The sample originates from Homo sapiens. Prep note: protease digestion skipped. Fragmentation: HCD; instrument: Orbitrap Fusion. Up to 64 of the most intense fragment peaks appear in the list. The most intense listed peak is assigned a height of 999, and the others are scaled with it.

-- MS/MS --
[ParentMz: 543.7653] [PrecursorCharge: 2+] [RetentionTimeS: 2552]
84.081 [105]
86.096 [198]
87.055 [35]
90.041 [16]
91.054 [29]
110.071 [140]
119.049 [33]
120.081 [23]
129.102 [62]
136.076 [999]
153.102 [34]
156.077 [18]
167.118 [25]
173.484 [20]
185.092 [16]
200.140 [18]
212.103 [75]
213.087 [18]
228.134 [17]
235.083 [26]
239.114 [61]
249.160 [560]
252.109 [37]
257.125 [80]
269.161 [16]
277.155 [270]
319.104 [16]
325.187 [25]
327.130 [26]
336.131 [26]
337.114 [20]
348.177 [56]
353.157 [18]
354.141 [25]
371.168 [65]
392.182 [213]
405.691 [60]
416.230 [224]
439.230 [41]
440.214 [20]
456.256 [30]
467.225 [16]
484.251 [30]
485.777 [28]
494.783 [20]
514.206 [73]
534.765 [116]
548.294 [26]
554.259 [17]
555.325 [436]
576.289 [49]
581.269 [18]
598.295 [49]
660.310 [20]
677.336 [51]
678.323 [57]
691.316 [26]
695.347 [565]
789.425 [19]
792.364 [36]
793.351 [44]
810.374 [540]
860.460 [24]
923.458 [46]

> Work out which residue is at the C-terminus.
T, threonine.

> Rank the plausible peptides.
YLDPNLNHT - near certain

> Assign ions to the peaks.
- y2, 257.125
- y3, 371.168
- y4, 484.251
- y5, 598.295
- y6, 695.347
- y6²⁺, 348.177
- y7, 810.374
- y7²⁺, 405.691
- y8, 923.458
- b2, 277.155
- b3, 392.182
- y2-H2O, 239.114
- y3-H2O, 353.157
- y3-NH3, 354.141
- y4-NH3, 467.225
- y5-NH3, 581.269
- y6-H2O, 677.336
- y6-NH3, 678.323
- y7-H2O, 792.364
- y7-NH3, 793.351
- a2, 249.160
- p-H2O²⁺, 534.765
- int. DP-CO, 185.092
- int. NL-CO, 200.140
- int. PN, 212.103
- int. DP, 213.087
- int. NL, 228.134
- int. NH, 252.109
- int. PNL, 325.187
- int. DPN, 327.130
- int. PNLN, 439.230
- int. LDPN, 440.214
- int. PNLNH, 576.289
- imm L/I, 86.096
- imm N, 87.055
- imm H, 110.071
- imm Y, 136.076

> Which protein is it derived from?
Focal adhesion kinase 1 (PTK2, Q05397), residues 5 to 13.

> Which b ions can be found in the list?
b2 and b3.

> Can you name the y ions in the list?
y2, y3, y4, y5, y6, y7 and y8.

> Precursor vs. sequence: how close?
By calculation the m/z is 543.7644, which means an error of +1.7 ppm.